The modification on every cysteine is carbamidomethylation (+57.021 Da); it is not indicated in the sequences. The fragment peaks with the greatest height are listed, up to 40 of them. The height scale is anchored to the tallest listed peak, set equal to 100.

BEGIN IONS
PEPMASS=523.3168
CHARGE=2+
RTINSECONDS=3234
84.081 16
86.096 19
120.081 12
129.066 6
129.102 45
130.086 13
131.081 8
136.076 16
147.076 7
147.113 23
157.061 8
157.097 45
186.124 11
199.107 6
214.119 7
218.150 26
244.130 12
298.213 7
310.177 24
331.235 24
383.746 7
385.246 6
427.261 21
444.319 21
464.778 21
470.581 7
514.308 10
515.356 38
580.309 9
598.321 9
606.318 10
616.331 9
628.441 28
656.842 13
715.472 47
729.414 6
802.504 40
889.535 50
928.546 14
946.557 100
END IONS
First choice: VGSSSLALLAK (99%)
Mods: none
Elemental formula: C46H84N12O15
Bonds covered: 10 of 10
Protein match: Protein translocase subunit SecA (KIW84_052581, A0A9D5AFF7)
Observed mass: 1044.619 Da
Stretches of unproven order: none
Interpreted peaks:
| m/z | ion |
|---|---|
| 147.113 | y1 |
| 218.150 | y2 |
| 331.235 | y3 |
| 444.319 | y4 |
| 515.356 | y5 |
| 628.441 | y6 |
| 715.472 | y7 |
| 802.504 | y8 |
| 889.535 | y9 |
| 946.557 | y10 |
| 157.097 | b2 |
| 244.130 | b3 |
| 130.086 | y1-NH3 |
| 928.546 | y10-H2O |
| 464.778 | y10-H2O++ |
| 129.102 | a2 |
| 514.308 | precursor-H2O++ |
| 298.213 | int. LAL |
| 385.246 | int. SLAL |
| 84.081 | imm. K-NH3 |
| 86.096 | imm. L/I |

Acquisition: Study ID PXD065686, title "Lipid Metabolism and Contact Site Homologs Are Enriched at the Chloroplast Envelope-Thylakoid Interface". organism=Lathyrus oleraceus. Recorded for this sample: material: chloroplast membrane fraction; extract: sucrose gradient membrane fraction, in-gel tryptic digest. Digestion protease: trypsin. Instrument used: Orbitrap Eclipse.